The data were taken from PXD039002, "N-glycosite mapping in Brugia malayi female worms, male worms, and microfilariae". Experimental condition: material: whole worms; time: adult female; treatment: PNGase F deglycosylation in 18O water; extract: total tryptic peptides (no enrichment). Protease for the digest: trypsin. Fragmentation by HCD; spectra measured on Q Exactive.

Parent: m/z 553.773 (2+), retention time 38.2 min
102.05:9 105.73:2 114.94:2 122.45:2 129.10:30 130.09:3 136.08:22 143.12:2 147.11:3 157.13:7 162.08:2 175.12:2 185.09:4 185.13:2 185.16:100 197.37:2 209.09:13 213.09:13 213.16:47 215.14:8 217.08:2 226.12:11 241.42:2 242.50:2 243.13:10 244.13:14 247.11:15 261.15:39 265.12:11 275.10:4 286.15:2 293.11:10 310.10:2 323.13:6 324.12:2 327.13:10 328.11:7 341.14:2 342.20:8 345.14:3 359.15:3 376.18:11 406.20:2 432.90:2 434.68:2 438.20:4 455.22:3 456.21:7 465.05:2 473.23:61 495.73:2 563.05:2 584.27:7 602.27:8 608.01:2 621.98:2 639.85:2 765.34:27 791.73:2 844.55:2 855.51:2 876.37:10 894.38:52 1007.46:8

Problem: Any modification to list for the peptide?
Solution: No, nothing to report.

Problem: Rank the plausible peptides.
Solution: VLEYEPDNK
Conf.: 99%
Could also be: none

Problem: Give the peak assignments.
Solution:
m/z 147.11: y1+
m/z 261.15: y2+
m/z 376.18: y3+
m/z 473.23: y4+
m/z 602.27: y5+
m/z 765.34: y6+
m/z 894.38: y7+
m/z 1007.46: y8+
m/z 213.16: b2+
m/z 342.20: b3+
m/z 129.10: y1-H2O+
m/z 130.09: y1-NH3+
m/z 244.13: y2-NH3+
m/z 359.15: y3-NH3+
m/z 455.22: y4-H2O+
m/z 456.21: y4-NH3+
m/z 584.27: y5-H2O+
m/z 876.37: y7-H2O+
m/z 185.16: a2+
m/z 185.09: int PD-CO
m/z 213.09: int PD
m/z 215.14: int LE-CO
m/z 243.13: int LE
m/z 265.12: int EY-CO
m/z 275.10: int EY-H2O
m/z 293.11: int EY
m/z 327.13: int PDN
m/z 406.20: int LEY
m/z 102.05: immonium E
m/z 136.08: immonium Y

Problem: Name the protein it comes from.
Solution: peptidylprolyl isomerase (FKBP59, Q86M29), residues 364 to 372; the same sequence is also encoded elsewhere (other genes: 1).

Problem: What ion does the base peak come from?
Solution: The ion a2+ gives the peak at m/z 185.16; it corresponds to the first 2 residues (VL), charge 1+, minus CO.

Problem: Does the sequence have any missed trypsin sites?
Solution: No missed cleavages.